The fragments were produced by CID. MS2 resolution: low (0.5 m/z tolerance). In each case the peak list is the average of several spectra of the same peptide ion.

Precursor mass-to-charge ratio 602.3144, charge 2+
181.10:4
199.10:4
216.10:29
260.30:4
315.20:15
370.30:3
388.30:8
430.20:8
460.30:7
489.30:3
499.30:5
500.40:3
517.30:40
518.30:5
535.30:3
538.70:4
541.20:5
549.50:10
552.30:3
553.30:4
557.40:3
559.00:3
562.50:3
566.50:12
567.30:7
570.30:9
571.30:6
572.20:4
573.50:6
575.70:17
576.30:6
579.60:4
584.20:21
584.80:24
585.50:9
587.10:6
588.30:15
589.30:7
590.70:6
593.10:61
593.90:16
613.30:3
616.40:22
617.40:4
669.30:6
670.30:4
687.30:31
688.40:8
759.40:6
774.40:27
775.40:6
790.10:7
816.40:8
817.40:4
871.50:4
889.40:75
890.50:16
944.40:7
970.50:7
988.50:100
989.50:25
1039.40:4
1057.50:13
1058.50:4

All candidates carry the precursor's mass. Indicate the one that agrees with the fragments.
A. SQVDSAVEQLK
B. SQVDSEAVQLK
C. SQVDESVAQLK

Option A: SQVDSAVEQLK. Compare the matched b and y ions: 16 for A, 14 for B and 12 for C.

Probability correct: 99%
Interpreted peaks: y9 (988.50), y8 (889.40), parent-H2O++ (593.10), y4 (517.30), b7 or y6 (687.30), b2 (216.10), y7 (774.40), y9 13C (989.50), y5 (616.40), y8 13C (890.50), b3 (315.20), b6 (588.30), b10 (1057.50), b6-H2O (570.30), b8 (816.40), y3 (388.30), b4 (430.20), b6 13C (589.30), y9-H2O (970.50), b9 (944.40), y7 13C (775.40), y4 13C (518.30), b10 13C (1058.50), b8 13C (817.40), y8-H2O (871.50), b2-NH3 (199.10), y2 (260.30), y5 13C (617.40), y3-H2O (370.30)